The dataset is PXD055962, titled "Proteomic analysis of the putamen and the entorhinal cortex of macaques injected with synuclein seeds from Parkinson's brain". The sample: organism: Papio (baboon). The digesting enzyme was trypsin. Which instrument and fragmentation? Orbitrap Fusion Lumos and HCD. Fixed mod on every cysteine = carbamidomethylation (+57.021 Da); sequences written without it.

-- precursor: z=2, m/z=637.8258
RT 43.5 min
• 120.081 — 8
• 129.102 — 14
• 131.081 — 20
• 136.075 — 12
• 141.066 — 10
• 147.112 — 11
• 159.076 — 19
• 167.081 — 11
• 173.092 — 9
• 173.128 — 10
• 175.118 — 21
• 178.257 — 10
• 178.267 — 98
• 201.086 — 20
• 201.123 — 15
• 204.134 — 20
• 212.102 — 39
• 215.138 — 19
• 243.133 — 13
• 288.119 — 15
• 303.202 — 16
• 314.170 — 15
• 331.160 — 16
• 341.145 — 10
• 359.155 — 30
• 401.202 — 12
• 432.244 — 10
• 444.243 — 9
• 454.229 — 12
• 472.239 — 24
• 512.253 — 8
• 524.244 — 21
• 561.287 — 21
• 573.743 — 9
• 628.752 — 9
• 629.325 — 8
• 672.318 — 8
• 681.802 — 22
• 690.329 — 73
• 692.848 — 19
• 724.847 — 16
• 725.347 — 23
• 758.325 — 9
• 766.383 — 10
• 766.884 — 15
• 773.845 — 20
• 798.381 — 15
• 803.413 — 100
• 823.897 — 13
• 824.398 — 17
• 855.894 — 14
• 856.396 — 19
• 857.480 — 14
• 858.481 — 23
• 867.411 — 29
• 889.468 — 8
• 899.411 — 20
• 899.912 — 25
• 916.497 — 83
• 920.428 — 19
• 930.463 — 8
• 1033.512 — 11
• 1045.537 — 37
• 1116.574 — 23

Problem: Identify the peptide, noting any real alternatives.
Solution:
1. ASAELIEEEVGK - 0.99

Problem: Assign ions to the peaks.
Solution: 803.413 = y7, 916.497 = y8, 690.329 = y6, 212.102 = b3-H2O, 1045.537 = y9, 359.155 = b4, 472.239 = b5, 1116.574 = y10, 561.287 = y5, 201.086 = internal AE, 131.081 = a2, 204.134 = y2, 215.138 = internal EL-CO, 159.076 = b2, 303.202 = y3, 331.160 = a4, 314.170 = internal AEL, 288.119 = internal SAE, 129.102 = y1-H2O, 243.133 = internal EL, 454.229 = b5-H2O, 401.202 = internal SAEL, 147.112 = y1, 341.145 = b4-H2O, 141.066 = b2-H2O, 432.244 = y4, 173.092 = internal AE-CO, 444.243 = a5, 672.318 = y6-H2O

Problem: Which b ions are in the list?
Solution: b2, b4 and b5.

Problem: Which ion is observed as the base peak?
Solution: The ion at m/z 803.413 is y7, corresponding to the last 7 residues (IEEEVGK), charge 1+.